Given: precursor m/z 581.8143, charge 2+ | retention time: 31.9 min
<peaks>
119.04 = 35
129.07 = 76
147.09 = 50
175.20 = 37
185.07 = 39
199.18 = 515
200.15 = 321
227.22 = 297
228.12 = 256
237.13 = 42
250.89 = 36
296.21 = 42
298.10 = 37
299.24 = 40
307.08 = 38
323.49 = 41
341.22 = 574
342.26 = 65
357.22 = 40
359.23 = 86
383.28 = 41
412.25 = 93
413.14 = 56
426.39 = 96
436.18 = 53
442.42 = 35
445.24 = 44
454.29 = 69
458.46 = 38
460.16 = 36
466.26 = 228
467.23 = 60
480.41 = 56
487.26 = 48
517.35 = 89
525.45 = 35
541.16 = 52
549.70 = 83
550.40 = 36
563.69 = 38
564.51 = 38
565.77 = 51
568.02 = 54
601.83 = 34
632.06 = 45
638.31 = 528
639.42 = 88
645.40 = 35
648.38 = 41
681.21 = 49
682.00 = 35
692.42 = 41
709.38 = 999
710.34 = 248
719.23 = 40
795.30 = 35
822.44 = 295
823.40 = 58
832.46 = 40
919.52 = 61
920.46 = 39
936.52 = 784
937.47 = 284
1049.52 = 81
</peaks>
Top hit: IINIAGDGSFR
Conf.: 0.99
PTMs: none
Calculated mass: 1161.6142 Da
Matched intensity: 67%
Backbone bonds with an ion: 7 of 10
What each peak is: 709.38 y7; 936.52 y9; 341.22 b3; 638.31 y6; 199.18 a2; 227.22 b2; 822.44 y8; 937.47 y9 13C; 710.34 y7 13C; 466.26 y4; 426.39 a4; 639.42 y6 13C; 1049.52 y10; 454.29 b4; 919.52 y9-NH3; 467.23 y4 13C; 692.42 y7-NH3; 920.46 y9-NH3 13C; 175.20 y1

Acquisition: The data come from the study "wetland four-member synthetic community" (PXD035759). Sample details: organism: Ruminiclostridium cellulolyticum + Desulfovibrio vulgaris + Methanospirillum hungatei + Methanosaeta concilii; strain: H10 + Hildenborough + JF-1 + GP6; material: cells (quad-culture cell pellet); medium: modified VM medium with 10 g/L cellulose. Proteolytic enzyme: trypsin. Fragmentation by HCD; spectra measured on LTQ Orbitrap Elite. MS2 resolution: low (0.5 m/z tolerance).